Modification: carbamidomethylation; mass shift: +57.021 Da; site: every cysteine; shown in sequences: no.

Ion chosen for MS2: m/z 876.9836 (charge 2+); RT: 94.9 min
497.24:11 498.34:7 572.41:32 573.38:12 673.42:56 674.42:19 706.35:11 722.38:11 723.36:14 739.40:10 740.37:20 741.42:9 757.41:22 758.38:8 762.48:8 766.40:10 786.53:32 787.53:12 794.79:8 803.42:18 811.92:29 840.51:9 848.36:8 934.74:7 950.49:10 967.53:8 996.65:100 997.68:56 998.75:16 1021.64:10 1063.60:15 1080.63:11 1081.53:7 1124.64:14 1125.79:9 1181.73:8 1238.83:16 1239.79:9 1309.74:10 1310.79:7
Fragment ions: [(497.24, "b_5-H2O"), (572.41, "y_5"), (573.38, "y_5 isotope"), (673.42, "y_6"), (674.42, "y_6 isotope"), (739.40, "b_7-H2O"), (740.37, "b_7-NH3"), (741.42, "b_7-NH3 isotope"), (757.41, "b_7"), (758.38, "b_7 isotope"), (762.48, "y_14^2"), (786.53, "y_7"), (787.53, "y_7 isotope"), (950.49, "b_9-NH3"), (967.53, "b_9"), (996.65, "y_9"), (997.68, "y_9 isotope"), (1063.60, "b_10-NH3"), (1080.63, "b_10"), (1081.53, "b_10 isotope"), (1124.64, "y_10"), (1125.79, "y_10 isotope"), (1181.73, "b_11"), (1238.83, "y_11"), (1239.79, "y_11 isotope"), (1309.74, "y_12"), (1310.79, "y_12 isotope")]
Likeliest peptide: DNLTANQPLLTGQRVL, 99%
Calculated mass: 1751.9530 Da
Precursor error: -0.2 ppm
Bonds covered: 8 of 15
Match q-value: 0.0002
Protein: V-type proton ATPase catalytic subunit A (vma1, P31406)
Measured neutral mass: 1751.953 Da
Order not fixed by the main ion series: D1-N2, L3-T4, P8-L9, G12-L16

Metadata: The specimen is from Schizosaccharomyces pombe OY26. Conditions of this sample: strain: oy26; material: whole cell lysate; extract: in-gel digest with AspN. The protease used was Asp-N. Instrument: LTQ Orbitrap Elite; fragmentation: CID. Fragment masses are of low resolution, good to about 0.5 m/z.